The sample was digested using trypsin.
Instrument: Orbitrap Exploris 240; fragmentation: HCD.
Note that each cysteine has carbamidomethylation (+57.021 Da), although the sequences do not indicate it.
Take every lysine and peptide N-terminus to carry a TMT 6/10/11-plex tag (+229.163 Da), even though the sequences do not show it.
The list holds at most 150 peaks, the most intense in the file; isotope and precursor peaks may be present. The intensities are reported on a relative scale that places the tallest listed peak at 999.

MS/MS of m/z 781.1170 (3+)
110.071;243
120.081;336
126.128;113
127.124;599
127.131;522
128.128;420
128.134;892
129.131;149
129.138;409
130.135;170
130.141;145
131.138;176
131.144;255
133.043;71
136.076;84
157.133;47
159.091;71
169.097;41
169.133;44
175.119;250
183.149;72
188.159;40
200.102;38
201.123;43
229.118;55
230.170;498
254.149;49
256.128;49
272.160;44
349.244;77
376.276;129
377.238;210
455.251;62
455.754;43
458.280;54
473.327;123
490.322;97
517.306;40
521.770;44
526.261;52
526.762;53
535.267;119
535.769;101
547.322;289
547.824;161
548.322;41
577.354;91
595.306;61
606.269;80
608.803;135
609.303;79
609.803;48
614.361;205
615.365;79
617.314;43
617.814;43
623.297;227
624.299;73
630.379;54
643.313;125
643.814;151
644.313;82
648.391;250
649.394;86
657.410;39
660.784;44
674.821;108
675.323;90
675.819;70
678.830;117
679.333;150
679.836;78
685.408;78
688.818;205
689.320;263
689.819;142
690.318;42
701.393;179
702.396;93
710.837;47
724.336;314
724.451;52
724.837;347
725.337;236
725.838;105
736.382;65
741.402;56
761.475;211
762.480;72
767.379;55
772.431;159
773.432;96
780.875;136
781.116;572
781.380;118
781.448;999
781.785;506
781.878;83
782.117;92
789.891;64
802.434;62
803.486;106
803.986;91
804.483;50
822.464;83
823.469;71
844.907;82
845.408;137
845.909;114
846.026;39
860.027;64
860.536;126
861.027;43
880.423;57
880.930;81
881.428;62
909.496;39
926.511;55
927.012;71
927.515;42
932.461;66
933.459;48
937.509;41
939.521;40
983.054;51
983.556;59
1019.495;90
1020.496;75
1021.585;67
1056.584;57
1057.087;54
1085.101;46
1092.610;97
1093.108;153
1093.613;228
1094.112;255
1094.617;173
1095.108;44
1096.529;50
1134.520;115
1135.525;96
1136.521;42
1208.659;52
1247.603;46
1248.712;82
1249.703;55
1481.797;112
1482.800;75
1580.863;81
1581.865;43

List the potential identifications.
FLSAIVSSVDKIPYGMR [confident]

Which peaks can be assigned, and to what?
120.081 -> imm F, 126.128 -> reporter ion, 127.124 -> reporter ion, 127.131 -> reporter ion, 128.128 -> reporter ion, 128.134 -> reporter ion, 129.131 -> reporter ion, 129.138 -> reporter ion, 130.135 -> reporter ion, 130.141 -> reporter ion, 131.138 -> reporter ion, 131.144 -> reporter ion, 136.076 -> imm Y, 175.119 -> y(1), 230.170 -> tag ion, 254.149 -> internal-LSA-H2O, 272.160 -> internal-LSA, 349.244 -> a(1), 377.238 -> b(1), 490.322 -> b(2), 547.322 -> y(7)(2+), 547.824 -> y(7)(2+) 13C, 548.322 -> y(7)(2+) 13C2, 577.354 -> b(3), 606.269 -> y(5)-NH3, 623.297 -> y(5), 624.299 -> y(5) 13C, 630.379 -> b(4)-H2O, 648.391 -> b(4), 649.394 -> b(4) 13C, 736.382 -> y(6), 741.402 -> y(11)(2+), 761.475 -> b(5), 762.480 -> b(5) 13C, 781.116 -> prec(3+), 781.448 -> prec(3+) 13C, 781.785 -> prec(3+) 13C2, 782.117 -> prec(3+) 13C3, 803.486 -> b(11)(2+), 803.986 -> b(11)(2+) 13C, 804.483 -> b(11)(2+) 13C2, 860.027 -> b(12)(2+), 860.536 -> b(6), 926.511 -> y(15)(2+), 927.012 -> y(15)(2+) 13C, 927.515 -> y(15)(2+) 13C2, 983.054 -> y(16)(2+), 983.556 -> y(16)(2+) 13C, 1208.659 -> y(8), 1248.712 -> b(10), 1481.797 -> y(11), 1482.800 -> y(11) 13C, 1580.863 -> y(12), 1581.865 -> y(12) 13C
Probable second peptide in the scan: LDNLHSCFCALQALIDSCASPASLAR [z=4] - 458.280 -> b(2), 517.306 -> y(5), 614.361 -> y(6), 685.408 -> b(4), 701.393 -> y(7), 772.431 -> y(8), 822.464 -> b(5), 909.496 -> b(6), 932.461 -> y(9), 1019.495 -> y(10), 1134.520 -> y(11), 1247.603 -> y(12)